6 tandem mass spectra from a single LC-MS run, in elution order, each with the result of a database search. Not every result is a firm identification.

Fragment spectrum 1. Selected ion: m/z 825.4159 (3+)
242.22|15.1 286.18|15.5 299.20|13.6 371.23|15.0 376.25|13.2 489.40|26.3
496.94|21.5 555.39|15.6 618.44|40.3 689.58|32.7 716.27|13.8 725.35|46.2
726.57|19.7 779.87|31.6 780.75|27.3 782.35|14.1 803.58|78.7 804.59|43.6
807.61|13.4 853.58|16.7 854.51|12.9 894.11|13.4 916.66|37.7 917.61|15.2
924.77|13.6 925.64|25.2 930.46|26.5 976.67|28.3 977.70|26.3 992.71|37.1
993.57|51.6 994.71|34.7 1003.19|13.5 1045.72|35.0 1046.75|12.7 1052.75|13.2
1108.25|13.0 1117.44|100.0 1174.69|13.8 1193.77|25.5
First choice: unidentified

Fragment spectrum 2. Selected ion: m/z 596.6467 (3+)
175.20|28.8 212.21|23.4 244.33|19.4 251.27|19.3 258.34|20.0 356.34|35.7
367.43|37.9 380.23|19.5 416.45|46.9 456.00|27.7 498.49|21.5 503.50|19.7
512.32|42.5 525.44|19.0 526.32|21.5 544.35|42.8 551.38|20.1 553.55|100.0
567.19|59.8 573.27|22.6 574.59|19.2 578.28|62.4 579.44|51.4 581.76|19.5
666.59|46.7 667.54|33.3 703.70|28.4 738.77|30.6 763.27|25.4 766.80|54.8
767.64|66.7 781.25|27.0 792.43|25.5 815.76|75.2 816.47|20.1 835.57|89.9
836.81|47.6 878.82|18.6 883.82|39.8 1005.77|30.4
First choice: not identified

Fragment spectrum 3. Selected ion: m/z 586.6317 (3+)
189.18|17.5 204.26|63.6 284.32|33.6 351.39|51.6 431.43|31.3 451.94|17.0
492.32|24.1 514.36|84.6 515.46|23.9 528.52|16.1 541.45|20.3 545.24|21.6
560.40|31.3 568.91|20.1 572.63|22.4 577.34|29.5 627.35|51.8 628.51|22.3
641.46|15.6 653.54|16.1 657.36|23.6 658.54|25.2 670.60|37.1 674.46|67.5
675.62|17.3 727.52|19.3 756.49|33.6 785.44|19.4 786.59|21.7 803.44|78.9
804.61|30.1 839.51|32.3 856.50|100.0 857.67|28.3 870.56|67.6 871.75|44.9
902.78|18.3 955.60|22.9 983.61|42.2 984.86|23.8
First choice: (+43.01)-VRELEGEVENEQKR
Estimated probability: 75%
Peak assignments:
ion	m/z
y3	431.43
y4	560.40
y5	674.46
y6	803.44
y7++	451.94
y9++	545.24
b4	541.45
b6	727.52
b7	856.50
b8	955.60
y6-H2O	785.44
y5 iso1	675.62
y6 iso1	804.61
b7 iso1	857.67

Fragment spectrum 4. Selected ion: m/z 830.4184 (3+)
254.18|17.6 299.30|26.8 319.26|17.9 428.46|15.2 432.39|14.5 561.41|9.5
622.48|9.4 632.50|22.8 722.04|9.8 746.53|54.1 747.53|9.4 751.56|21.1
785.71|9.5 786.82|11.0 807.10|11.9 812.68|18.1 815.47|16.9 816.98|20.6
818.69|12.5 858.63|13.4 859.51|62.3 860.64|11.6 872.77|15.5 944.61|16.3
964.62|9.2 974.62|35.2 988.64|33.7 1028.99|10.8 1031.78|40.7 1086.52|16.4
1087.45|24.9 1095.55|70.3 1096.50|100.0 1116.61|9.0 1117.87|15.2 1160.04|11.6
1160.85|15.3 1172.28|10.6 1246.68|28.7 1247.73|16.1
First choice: IK(+58.01)ELTERAEDEEEINAELTAK
Estimated probability: 70%
Peak assignments:
ion	m/z
y3	319.26
y4	432.39
y5	561.41
y6	632.50
y7	746.53
y9	988.64
y11	1246.68
y17++	974.62
y19++	1095.55
b10++	622.48
b12++	751.56
b14++	872.77
b20++	1172.28
b13-H2O++	807.10
y8 or y15++	859.51
b18++ or y19-H2O++	1086.52
y7 iso1	747.53
y11 iso1	1247.73

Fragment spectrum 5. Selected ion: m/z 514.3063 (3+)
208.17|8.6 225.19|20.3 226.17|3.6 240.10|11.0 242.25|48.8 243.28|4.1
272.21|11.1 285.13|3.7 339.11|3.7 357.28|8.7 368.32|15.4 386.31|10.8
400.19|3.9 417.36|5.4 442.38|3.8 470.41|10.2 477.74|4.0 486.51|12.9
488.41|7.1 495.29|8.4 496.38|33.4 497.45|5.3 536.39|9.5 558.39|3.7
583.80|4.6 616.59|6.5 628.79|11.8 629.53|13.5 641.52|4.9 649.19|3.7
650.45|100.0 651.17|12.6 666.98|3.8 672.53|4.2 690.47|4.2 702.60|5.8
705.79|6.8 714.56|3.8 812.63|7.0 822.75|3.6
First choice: LQDLVDKLQAK(+43.01)VK
Estimated probability: 85%
PTMs: carbamylation on K11 | Matched intensity: 52%
Peak assignments:
ion	m/z
y3	417.36
y4	488.41
y5	616.59
y9++	536.39
y11++	650.45
y12++	714.56
b2	242.25
b3	357.28
b7	812.63
y11-H2O++	641.52
b2-NH3	225.19
a4	442.38
b4 or y4-H2O	470.41

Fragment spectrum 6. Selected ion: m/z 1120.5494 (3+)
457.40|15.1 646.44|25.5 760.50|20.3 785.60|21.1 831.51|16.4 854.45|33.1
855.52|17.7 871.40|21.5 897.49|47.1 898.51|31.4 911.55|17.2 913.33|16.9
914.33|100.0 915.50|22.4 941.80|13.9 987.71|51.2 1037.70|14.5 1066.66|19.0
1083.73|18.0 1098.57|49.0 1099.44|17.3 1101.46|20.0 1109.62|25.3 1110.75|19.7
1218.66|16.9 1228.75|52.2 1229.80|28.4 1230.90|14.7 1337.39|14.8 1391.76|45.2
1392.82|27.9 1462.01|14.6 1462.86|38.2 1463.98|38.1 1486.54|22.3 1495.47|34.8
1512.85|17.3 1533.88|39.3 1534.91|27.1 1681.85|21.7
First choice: QREEQAEPDGTEVADK(+43.01)AAYLQNLNSADLLK
Estimated probability: 25%
Peak assignments:
ion	m/z
y6	646.44
y7	760.50
y9	987.71
y11	1228.75
y12	1391.76
y13	1462.86
y14	1533.88
y25+++	897.49
b7	871.40
b16++	914.33
b19++	1066.66
b7-NH3	854.45
y11 iso1	1229.80
y12 iso1	1392.82
y13 iso1	1463.98
y14 iso1	1534.91

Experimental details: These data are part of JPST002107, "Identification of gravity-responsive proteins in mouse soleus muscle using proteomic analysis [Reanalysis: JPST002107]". Sample: Mus musculus. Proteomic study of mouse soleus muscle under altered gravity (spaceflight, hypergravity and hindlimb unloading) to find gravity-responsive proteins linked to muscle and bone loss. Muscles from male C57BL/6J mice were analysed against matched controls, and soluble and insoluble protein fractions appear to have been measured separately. The enzyme used for digestion was trypsin. Precursors were fragmented using CID; instrument: LTQ Orbitrap Elite. MS2 resolution: low (0.5 m/z tolerance).